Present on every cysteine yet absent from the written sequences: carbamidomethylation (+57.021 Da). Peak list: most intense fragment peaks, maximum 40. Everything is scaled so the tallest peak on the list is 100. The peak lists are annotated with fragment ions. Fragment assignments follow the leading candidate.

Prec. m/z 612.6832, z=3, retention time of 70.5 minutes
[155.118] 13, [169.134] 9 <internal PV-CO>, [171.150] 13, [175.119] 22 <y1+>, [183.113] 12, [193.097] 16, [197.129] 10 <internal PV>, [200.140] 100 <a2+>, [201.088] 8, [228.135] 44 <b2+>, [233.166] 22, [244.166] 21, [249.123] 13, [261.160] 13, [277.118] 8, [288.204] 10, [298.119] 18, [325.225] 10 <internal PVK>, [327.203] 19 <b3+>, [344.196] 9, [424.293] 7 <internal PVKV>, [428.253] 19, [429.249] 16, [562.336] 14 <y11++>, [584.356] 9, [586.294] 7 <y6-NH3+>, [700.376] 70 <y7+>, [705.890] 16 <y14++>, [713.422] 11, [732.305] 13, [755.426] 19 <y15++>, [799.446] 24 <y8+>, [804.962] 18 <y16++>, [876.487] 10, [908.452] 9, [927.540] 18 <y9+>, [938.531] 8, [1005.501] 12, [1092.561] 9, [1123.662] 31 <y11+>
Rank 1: NIVVGETPVKVPNSAVGR
Est. probability: 0.90
Also possible: nothing close
Calculated mass: 1835.0265 Da; Precursor mass error: +0.7 ppm; Cleavages seen: 8 of 17; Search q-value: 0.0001; Measured neutral mass: 1835.028 Da; Residues whose order the peaks leave open: N1-I2, G5-T7, P8-V9, P12-G17

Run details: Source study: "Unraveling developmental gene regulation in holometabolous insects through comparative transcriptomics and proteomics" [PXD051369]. The sample derives from Bombyx mori. Experimental condition: material: whole animal; time: pupa, day 3 post-pupation; stage: pupa. The peptides come from proteins digested with trypsin. Instrument used: Orbitrap Exploris 480. Fragmentation used: HCD.